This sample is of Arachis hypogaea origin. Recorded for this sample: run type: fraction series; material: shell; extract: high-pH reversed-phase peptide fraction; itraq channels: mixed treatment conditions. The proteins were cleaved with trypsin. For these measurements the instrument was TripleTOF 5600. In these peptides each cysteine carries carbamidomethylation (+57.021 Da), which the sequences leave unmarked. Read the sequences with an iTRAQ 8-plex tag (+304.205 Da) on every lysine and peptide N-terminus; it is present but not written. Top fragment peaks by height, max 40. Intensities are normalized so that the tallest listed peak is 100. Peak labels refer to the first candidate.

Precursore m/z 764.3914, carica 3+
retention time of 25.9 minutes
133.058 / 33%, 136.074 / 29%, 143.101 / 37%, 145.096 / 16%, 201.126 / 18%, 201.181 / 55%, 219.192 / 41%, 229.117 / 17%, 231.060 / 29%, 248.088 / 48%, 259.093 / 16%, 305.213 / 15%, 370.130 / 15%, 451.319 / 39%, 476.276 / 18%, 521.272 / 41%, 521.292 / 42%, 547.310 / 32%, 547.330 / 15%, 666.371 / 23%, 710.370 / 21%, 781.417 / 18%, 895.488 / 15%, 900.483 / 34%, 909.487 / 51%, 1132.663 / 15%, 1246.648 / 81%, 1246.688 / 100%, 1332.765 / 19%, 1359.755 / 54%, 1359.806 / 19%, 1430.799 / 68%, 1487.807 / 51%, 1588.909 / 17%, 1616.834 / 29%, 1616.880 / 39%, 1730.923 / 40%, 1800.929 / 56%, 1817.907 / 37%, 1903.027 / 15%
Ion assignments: 248.088 (y2), 521.292 (b2), 1246.688 (b9), 1359.755 (b10), 1430.799 (b11), 1487.807 (b12), 1616.834 (b13), 1730.923 (b14), 1817.907 (b15), 231.060 (y2-NH3), 1800.929 (b15-NH3), 201.126 (SI internal), 229.117 (ID internal), 305.213 (cleaved tag)
Likeliest peptide: TDSRPSIANLAGENSIIDN
How sure: near certain
Chemical formula: C88[13C]7H159N28[15N]O36
Calculated monoisotopic mass: 2290.1708 Da
Precursor error: -8.0 ppm
Share of listed intensity explained: 45%
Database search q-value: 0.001
Specificity: one end was not made by the enzyme
Residues whose order the peaks leave open: T1-D2, S3-N9, D18-N19